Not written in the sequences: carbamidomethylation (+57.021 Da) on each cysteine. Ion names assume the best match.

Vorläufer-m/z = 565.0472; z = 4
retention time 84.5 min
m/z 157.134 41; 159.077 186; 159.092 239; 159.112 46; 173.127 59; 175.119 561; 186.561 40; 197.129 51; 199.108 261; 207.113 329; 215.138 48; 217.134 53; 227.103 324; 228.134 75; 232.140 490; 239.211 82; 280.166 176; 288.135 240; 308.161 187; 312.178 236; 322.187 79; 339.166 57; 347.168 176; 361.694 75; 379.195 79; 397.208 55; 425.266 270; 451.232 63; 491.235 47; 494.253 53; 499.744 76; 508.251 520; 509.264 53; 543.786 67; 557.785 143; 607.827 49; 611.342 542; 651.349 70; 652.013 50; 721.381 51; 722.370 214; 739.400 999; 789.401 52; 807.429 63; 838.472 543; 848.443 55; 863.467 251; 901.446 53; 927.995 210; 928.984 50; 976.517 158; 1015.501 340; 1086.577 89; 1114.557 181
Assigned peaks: 175.119 (y1); 312.178 (y2); 425.266 (y3); 611.342 (y4); 739.400 (y5); 838.472 (y6); 280.166 (y6 3+); 863.467 (y14 2+); 927.995 (y15 2+); 976.517 (y16 2+); 651.349 (y16 3+); 159.077 (b2); 722.370 (y5-NH3); 361.694 (y5-NH3 2+); 288.135 (b3-H2O); 494.253 (b9-H2O 2+); 199.108 (PE-CO internal); 227.103 (PE internal); 228.134 (VQ internal); 159.092 (W immonium)
Best match: ASFPELFRGNSNVVQWLHR
Assignment confidence: near certain
Formula: C103H153N31O27
Explained intensity: 59%
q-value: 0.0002
Organism: Myxococcus xanthus
Residues whose order the peaks leave open: A1-S2, L6-V13

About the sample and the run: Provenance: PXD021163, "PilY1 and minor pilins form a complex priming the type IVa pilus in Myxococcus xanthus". Sample origin: Myxococcus xanthus DK 1622. The sample: strain: DK1622 derivative. Digest: trypsin. MS instrument: Q Exactive.